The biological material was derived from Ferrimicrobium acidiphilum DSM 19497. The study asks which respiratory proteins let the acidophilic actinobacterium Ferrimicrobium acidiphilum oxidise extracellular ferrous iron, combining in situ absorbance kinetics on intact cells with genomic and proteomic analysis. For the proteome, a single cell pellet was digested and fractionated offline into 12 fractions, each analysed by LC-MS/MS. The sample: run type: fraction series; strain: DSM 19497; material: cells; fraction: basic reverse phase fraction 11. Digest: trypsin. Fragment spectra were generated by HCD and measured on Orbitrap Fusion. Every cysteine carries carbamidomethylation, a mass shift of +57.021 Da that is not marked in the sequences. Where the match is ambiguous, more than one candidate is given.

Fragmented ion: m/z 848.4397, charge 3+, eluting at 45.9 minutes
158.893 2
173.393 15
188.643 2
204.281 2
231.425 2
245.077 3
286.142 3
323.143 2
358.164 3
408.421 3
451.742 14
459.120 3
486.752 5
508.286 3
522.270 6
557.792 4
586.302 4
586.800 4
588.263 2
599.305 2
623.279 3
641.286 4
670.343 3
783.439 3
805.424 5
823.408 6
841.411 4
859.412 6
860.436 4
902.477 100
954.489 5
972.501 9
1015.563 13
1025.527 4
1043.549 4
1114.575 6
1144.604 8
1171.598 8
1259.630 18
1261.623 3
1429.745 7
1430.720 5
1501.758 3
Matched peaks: 805.424 y7+, 902.477 y8+, 451.742 y8++, 1015.563 y9+, 508.286 y9++, 1144.604 y10+, 1259.630 y11+, 1429.745 y13+, 588.263 b5+, 859.412 b8+, 972.501 b9+, 1114.575 b11+, 1171.598 b12+, 641.286 b6-H2O+, 841.411 b8-H2O+, 954.489 b9-H2O+, 1025.527 b10-H2O+, 245.077 DE internal, 286.142 GLD internal, 358.164 LDE internal
Top hit: ETQQTASLIAAGLDELPSMEVIAR
Estimated probability: 0.90
Elemental formula: C108H183N29O39S
Theoretical neutral mass: 2542.2949 Da
Mass error: +0.9 ppm
Intensity explained: 71%
Bond coverage: 10 of 23
Protein match: Glutamate decarboxylase (gadB, A0A0D8FW59)
Organism: Ferrimicrobium acidiphilum
Neutral mass: 2542.297 Da
Order taken from the database: E1-T5, A6-L8, S18-R24